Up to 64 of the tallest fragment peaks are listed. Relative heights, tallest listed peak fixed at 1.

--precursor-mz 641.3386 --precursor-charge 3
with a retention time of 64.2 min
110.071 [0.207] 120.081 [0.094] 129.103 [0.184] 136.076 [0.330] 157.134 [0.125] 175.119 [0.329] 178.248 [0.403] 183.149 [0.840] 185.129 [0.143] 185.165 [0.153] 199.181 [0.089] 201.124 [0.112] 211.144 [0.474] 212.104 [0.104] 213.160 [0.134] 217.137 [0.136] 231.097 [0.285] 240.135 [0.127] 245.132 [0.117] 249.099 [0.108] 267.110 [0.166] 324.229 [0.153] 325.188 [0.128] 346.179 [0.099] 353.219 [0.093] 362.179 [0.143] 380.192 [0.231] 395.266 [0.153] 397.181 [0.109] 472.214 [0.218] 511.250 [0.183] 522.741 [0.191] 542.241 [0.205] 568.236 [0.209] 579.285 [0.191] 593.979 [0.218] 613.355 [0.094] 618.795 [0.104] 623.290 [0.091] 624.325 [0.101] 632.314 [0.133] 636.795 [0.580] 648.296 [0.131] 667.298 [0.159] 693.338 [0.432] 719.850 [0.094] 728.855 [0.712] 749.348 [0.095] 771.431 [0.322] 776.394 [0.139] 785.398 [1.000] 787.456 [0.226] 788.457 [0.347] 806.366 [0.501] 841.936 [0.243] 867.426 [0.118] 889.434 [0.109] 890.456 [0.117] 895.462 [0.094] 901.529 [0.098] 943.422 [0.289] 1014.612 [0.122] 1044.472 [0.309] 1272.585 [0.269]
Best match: AAPIIAIN(deam)LTHGTGTEADR
How sure: 0.99
PTMs: deamidation on N8
Theoretical neutral mass: 1920.9905 Da
Error: +1.8 ppm
Share of listed intensity explained: 61%
Backbone bonds with an ion: 13 of 18
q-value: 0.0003
Precursor neutral mass: 1920.994 Da
Stretches of unproven order: G14-D18
Ions assigned: H immonium = 110.071; int. IA-CO = 157.134; y1 = 175.119; int. PI-CO = 183.149; int. IA = 185.129; int. PI = 211.144; int. TE = 231.097; b3 = 240.135; int. PII = 324.229; b4 = 353.219; int. APII = 395.266; int. THGT = 397.181; y9++ = 472.214; y10++ = 522.741; y11++ = 579.285; y17+++ = 593.979; y12++ = 636.795; y6 = 648.296; y13++ = 693.338; y14-H2O++ = 719.850; y14++ = 728.855; y7 = 749.348; y15-H2O++ = 776.394; y15++ = 785.398; y8 = 806.366; y16++ = 841.936; y9 = 943.422; y10 = 1044.472; y12 = 1272.585

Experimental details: Species sampled: Moorella thermoacetica ATCC 39073. Experimental condition: strain: ATCC 39073. The digestion used trypsin. MS/MS on Orbitrap Fusion Lumos, fragmentation by HCD.